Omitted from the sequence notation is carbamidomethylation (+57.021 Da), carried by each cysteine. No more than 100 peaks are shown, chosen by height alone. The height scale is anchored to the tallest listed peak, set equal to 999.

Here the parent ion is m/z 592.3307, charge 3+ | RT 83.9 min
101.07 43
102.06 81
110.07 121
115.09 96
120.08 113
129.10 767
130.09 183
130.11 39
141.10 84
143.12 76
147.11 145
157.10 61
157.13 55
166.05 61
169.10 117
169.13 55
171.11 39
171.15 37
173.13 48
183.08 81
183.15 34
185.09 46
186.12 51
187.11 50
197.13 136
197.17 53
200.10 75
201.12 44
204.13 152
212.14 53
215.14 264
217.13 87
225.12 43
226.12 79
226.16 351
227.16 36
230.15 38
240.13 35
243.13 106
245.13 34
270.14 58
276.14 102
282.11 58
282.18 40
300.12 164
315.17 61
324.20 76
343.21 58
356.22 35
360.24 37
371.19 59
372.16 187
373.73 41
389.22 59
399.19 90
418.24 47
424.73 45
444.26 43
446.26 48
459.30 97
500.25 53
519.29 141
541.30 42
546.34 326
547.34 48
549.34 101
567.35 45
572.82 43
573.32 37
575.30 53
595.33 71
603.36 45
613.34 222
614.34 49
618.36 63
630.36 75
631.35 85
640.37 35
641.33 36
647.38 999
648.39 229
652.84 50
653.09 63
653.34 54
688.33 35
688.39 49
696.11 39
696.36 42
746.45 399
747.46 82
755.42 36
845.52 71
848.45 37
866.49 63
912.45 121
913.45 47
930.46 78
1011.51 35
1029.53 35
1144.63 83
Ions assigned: 147.11 -> y1 | 204.13 -> y2 | 360.24 -> y3 | 459.30 -> y4 | 546.34 -> y5 | 647.38 -> y6 | 324.20 -> y6++ | 746.45 -> y7 | 373.73 -> y7++ | 845.52 -> y8 | 1144.63 -> y11 | 572.82 -> y11++ | 243.13 -> b2 | 631.35 -> b5 | 930.46 -> b8 | 1029.53 -> b9 | 129.10 -> y1-H2O | 130.09 -> y1-NH3 | 186.12 -> y2-H2O | 187.11 -> y2-NH3 | 343.21 -> y3-NH3 | 630.36 -> y6-NH3 | 225.12 -> b2-H2O | 372.16 -> b3-H2O | 500.25 -> b4-H2O | 567.35 -> b5-CH4SO | 613.34 -> b5-H2O | 912.45 -> b8-H2O | 1011.51 -> b9-H2O | 102.06 -> a1 | 215.14 -> a2 | 603.36 -> a5 | 157.10 -> internal-PS-CO | 173.13 -> internal-VT-CO | 185.09 -> internal-PS | 201.12 -> internal-VT | 276.14 -> internal-M(ox)K | 282.11 -> internal-PSD-H2O | 300.12 -> internal-PSD | 389.22 -> internal-LM(ox)K | 399.19 -> internal-PSDV | 444.26 -> internal-TSVR | 130.11 -> y1-H2O isotope | 547.34 -> y5 isotope | 573.32 -> y11++ isotope | 614.34 -> b5-H2O isotope | 648.39 -> y6 isotope | 747.46 -> y7 isotope | 913.45 -> b8-H2O isotope
Top hit: ELM(ox)KLPSDVVTSVRGK, 0.99
PTMs: oxidation on M3 | Elemental formula: C76H135N21O25S | Monoisotopic mass: 1773.9659 Da | Precursor error: +2.5 ppm | From protein: Ornithine aminotransferase, mitochondrial (Oat, P29758) | Residues: 359-374 | Species: Mus musculus

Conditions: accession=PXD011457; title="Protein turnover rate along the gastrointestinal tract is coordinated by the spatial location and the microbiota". Material from Mus musculus was analysed. Sample details: fraction: SAX fraction pH 11. Protease used: trypsin. Ion dissociation was performed by HCD.